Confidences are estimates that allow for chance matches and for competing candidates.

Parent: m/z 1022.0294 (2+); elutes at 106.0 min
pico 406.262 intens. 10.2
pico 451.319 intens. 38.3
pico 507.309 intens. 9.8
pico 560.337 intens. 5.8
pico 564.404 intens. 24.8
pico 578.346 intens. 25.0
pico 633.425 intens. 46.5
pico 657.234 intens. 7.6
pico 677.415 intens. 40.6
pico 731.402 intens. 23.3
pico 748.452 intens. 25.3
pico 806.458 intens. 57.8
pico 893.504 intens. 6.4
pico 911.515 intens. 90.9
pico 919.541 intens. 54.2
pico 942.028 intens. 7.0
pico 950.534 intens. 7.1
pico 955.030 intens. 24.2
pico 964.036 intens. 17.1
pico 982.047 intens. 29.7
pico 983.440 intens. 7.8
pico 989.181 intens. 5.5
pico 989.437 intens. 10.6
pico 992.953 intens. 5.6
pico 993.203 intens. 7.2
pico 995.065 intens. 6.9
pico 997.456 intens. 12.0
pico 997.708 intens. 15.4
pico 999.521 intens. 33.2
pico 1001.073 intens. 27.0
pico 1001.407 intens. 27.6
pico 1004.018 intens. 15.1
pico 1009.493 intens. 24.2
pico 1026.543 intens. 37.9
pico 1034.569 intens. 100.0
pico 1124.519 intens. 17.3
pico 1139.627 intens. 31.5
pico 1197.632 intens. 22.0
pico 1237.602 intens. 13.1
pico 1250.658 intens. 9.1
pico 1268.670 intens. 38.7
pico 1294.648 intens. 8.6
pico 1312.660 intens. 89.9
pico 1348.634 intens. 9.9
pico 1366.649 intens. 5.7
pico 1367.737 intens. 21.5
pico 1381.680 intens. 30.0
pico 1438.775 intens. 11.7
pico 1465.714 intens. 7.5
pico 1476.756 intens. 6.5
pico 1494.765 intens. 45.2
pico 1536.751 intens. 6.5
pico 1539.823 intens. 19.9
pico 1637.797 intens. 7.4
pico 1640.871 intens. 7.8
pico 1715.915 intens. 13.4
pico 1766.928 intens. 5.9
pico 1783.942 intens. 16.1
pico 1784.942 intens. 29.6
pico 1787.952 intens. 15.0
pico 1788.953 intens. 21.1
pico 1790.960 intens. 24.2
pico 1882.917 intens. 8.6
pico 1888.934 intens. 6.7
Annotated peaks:
406.262 b1
451.319 y1
507.309 b2
560.337 b3-H2O
564.404 y2
578.346 b3
633.425 y3-H3PO4
677.415 b4
731.402 y3
748.452 y4-H3PO4
806.458 b5
911.515 y5-H3PO4
919.541 b6
1009.493 y5
1026.543 y6-H3PO4
1034.569 b7
1124.519 y6
1139.627 y7-H3PO4
1197.632 b8
1237.602 y7
1268.670 y8-H3PO4
1294.648 b9-H2O
1312.660 b9
1348.634 y8-H2O
1366.649 y8
1367.737 y9-H3PO4
1381.680 b10-H3PO4
1438.775 y10-H3PO4
1465.714 y9
1494.765 b11-H3PO4
1536.751 y10
1539.823 y11-H3PO4
1637.797 y11
Proposed sequence: [+304.2071]-TTAVEIDYDS[+79.9663]LK[+304.2071]
Estimated confidence: 99%
Close rivals: none
Modifications: a TMTpro tag on the N-terminus, phosphorylation on S10 and a TMTpro tag on K12
Chemical formula: C75[13C]14H146N15[15N]4O32P
Calculated mass: 2042.0470 Da
Intensity explained: 70%
Cleavages seen: 11 of 11
Protein: FYN-binding protein 1 (Fyb1, O35601)
Protein positions: 552-563
Organism: Mus musculus
Residues the ladder does not order: none

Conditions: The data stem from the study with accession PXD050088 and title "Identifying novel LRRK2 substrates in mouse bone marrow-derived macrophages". Sample origin: Mus musculus. Recorded for this sample: material: bone marrow-derived macrophages. The protein sample was treated with trypsin for digestion. The mass spectrometer used was Orbitrap Eclipse, with CID as the fragmentation method.